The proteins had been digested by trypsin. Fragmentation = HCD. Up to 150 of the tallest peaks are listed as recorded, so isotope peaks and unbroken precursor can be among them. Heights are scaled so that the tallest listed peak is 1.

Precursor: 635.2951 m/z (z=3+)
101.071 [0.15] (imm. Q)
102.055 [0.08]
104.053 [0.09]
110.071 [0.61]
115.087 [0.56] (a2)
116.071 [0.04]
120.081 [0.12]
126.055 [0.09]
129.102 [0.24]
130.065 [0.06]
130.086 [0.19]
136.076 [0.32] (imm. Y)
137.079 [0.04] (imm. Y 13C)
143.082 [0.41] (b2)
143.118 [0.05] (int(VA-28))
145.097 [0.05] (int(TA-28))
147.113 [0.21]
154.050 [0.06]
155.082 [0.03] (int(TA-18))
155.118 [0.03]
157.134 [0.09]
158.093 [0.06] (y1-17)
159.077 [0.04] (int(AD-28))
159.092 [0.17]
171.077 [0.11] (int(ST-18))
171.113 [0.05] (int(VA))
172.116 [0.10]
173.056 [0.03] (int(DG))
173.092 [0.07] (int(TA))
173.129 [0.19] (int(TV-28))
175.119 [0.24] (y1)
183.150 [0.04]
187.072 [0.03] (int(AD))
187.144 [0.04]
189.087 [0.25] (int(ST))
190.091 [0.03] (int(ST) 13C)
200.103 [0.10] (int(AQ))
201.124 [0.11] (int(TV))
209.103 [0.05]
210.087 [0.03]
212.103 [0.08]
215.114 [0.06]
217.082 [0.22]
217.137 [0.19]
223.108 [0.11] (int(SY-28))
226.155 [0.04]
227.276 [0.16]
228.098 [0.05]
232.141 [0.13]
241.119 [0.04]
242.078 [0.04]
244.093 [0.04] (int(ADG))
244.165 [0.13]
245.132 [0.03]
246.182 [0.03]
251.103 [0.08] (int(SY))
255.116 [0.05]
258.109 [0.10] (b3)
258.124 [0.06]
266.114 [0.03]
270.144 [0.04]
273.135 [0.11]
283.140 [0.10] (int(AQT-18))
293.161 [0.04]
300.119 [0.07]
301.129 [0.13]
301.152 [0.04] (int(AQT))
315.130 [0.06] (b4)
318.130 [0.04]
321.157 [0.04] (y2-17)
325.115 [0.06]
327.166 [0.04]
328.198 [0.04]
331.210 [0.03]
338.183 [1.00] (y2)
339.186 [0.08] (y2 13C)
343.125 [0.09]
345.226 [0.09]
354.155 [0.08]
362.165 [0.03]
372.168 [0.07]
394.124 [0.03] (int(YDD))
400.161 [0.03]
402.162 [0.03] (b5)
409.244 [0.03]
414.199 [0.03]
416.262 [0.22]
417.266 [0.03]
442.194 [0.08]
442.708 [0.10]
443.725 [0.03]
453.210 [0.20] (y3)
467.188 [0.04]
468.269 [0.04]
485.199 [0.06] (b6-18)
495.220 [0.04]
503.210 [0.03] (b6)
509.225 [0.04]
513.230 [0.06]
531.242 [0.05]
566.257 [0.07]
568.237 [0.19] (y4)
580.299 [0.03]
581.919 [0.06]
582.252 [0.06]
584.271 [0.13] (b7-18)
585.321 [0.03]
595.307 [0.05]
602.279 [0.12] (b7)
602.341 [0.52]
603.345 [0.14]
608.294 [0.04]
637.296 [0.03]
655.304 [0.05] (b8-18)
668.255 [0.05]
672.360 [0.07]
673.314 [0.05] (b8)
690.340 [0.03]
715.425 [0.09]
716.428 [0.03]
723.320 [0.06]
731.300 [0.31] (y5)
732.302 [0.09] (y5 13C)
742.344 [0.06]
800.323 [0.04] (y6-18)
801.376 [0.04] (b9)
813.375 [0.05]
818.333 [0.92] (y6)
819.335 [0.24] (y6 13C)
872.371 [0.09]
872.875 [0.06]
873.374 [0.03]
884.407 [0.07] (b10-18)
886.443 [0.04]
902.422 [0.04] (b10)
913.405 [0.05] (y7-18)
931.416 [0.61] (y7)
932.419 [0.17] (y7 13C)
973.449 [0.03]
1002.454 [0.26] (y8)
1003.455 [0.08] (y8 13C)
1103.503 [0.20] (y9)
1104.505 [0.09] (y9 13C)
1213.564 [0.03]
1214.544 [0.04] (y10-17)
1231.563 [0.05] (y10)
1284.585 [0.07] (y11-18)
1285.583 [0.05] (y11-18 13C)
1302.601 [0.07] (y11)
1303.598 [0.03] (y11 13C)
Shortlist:
#1 AADGSTVAQTALSYDDYR, probability 0.99
Modified residues: none
Elemental formula: C80H122N22O32
Precursor error: +2.1 ppm
Intensity explained: 55%
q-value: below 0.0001